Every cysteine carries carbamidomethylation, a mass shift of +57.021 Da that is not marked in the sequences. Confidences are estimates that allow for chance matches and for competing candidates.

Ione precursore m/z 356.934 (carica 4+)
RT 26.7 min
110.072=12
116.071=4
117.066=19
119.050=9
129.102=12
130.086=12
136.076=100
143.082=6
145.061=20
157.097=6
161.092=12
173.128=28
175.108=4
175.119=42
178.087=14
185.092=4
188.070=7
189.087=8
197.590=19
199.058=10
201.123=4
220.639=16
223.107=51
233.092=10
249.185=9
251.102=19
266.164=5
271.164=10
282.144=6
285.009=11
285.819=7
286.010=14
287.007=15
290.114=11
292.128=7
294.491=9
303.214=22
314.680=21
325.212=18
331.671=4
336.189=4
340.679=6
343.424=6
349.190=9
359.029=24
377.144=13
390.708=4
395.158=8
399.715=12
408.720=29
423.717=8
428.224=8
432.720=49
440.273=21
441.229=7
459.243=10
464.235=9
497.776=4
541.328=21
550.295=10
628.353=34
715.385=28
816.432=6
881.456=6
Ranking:
1) GSYSLTTSSTHKR (secure, 99%)
Bonds covered: 10 of 12 | Protein match: Ras-related protein Rab-40B (RAB40B, Q12829) | Protein positions: 239-251 | Measured neutral mass: 1423.707 Da
Fragment annotation: 110.07 imm(H), 117.07 a(2), 136.08 imm(Y), 145.06 b(2), 161.09 internal-TS-CO, 173.13 internal-SL-CO, 175.12 y(1), 189.09 internal-TS, 201.12 internal-SL, 220.64 y(3)^2+, 223.11 internal-SY-CO, 233.09 internal-SY-H2O, 251.10 internal-SY, 266.16 internal-HK, 271.16 y(4)^2+, 290.11 b(3)-H2O, 303.21 y(2), 314.68 y(5)^2+, 349.19 y(6)-H2O^2+, 377.14 b(4)-H2O, 395.16 b(4), 399.72 y(7)-H2O^2+, 408.72 y(7)^2+, 440.27 y(3), 459.24 y(8)^2+, 550.30 y(10)-H2O^2+, 628.35 y(5), 715.39 y(6), 816.43 y(7)

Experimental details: The sample was prepared from Homo sapiens. Peptide fragmentation: HCD.